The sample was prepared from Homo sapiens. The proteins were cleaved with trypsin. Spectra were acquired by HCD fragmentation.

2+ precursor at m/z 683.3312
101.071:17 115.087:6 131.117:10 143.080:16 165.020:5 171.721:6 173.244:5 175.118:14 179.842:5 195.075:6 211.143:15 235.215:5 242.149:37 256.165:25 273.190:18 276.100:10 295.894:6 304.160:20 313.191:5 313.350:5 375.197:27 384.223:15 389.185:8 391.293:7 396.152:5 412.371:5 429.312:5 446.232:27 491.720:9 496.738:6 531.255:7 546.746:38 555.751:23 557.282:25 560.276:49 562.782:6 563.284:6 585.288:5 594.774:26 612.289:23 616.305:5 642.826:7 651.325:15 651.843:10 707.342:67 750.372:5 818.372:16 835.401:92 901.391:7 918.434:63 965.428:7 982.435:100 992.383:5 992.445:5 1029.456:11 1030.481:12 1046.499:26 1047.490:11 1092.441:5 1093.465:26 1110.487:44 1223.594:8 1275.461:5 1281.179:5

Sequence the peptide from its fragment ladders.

Precursor m/z 683.3312, charge 2+, neutral mass 1364.648 Da.

Reading the y ions from the C-terminus, with water plus a proton (19.018) as the start:
y1 175.118: +156.100 = R
y2 304.160: +129.042 = E
y3 375.197: +71.037 = A
y4 446.232: +71.035 = A
y5 560.276: +114.044 = N
y6 707.342: +147.066 = F
y7 835.401: +128.059 = Q
y8 982.435: +147.034 = M(+15.99)
y9 1110.487: +128.052 = Q
What is left from the last y ion to MH+: 255.17 = a gap that fits R + V (order open)

b series | from N-terminus | start H+ (1.007):
b2 143.080: +142.073 = a mass that would fit A + A
b3 256.165: +113.085 = L/I
b4 384.223: +128.058 = Q
b5 531.255: +147.032 = M(+15.99)

These singly charged ions give only part of the sequence: [142.073]LQM[Oxidation]QFNAAER. Read L as L or I.

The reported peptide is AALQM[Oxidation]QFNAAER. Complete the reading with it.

Gap 142.073 -> AA (142.074)
Whole peptide: calculated 1364.651 Da, measured 1364.648.

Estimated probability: 99%
Peak annotations: imm Q = 101.071; a2 = 115.087; b2 = 143.080; y1 = 175.118; internal LQ = 242.149; b3 = 256.165; internal QM[Oxidation] = 276.100; y2 = 304.160; y3 = 375.197; b4 = 384.223; internal LQM[Oxidation] = 389.185; y4 = 446.232; y8(2+) = 491.720; b5 = 531.255; y9-H2O(2+) = 546.746; y9(2+) = 555.751; y5 = 560.276; y10(2+) = 612.289; prec-CH4SO(2+) = 651.325; y6 = 707.342; y7-NH3 = 818.372; y7 = 835.401; y8-CH4SO = 918.434; y8 = 982.435; y9-CH4SO = 1046.499; y9-NH3 = 1093.465; y9 = 1110.487